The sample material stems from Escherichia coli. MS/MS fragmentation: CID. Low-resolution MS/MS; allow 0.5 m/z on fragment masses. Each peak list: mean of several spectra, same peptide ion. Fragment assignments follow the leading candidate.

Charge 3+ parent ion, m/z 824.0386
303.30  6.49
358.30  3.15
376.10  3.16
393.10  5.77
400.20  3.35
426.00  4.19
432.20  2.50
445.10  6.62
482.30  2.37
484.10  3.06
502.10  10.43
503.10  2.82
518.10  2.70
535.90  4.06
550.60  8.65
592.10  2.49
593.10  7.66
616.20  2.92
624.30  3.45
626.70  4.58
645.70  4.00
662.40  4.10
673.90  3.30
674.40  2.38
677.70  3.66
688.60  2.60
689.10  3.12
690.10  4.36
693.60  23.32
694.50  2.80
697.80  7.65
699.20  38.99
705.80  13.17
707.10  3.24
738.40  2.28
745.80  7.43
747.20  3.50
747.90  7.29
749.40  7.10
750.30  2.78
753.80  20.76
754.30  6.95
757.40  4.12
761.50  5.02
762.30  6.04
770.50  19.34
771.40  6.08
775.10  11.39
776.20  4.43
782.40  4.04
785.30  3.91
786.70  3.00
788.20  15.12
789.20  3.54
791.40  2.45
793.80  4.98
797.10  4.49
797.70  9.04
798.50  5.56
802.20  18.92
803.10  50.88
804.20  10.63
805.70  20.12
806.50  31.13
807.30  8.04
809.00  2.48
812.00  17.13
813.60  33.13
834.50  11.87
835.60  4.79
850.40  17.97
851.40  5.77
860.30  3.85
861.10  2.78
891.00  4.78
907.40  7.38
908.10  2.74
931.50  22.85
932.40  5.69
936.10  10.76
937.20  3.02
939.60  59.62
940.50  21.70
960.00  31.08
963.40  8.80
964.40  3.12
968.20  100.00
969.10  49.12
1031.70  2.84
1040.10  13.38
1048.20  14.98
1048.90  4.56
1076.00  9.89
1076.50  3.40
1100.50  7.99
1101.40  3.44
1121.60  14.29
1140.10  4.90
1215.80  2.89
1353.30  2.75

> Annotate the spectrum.
303.30 y2, 376.10 b3, 432.20 y3, 593.10 b5, 624.30 y10^2, 662.40 y5, 690.10 b6, 699.20 y18^3, 705.80 y11^2, 749.40 y6, 750.30 y6 iso1, 754.30 b13^2, 770.50 y12^2, 785.30 b7-H2O, 802.20 b14-H2O^2 or b14-NH3^2, 803.10 b7, 804.20 b7 iso1, 805.70 y13^2, 834.50 y14^2, 850.40 y7, 851.40 y7 iso1, 860.30 b8, 891.00 y15^2, 931.50 b9, 932.40 b9 iso1, 939.60 y16^2, 963.40 y8, 964.40 y8 iso1, 968.20 y17^2, 1048.20 y18^2, 1100.50 y9, 1101.40 y9 iso1

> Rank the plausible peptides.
{"Q(pyro)TYC(cam)GPIGAEYM(ox)HITSTEEKR": 0.99}

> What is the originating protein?
2-oxoglutarate dehydrogenase E1 component (sucA, P0AFG3), residues 162 to 182.

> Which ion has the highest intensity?
The identity of the m/z 968.20 peak is y17^2: the last 17 residues (GPIGAEYMHITSTEEKR), charge 2+.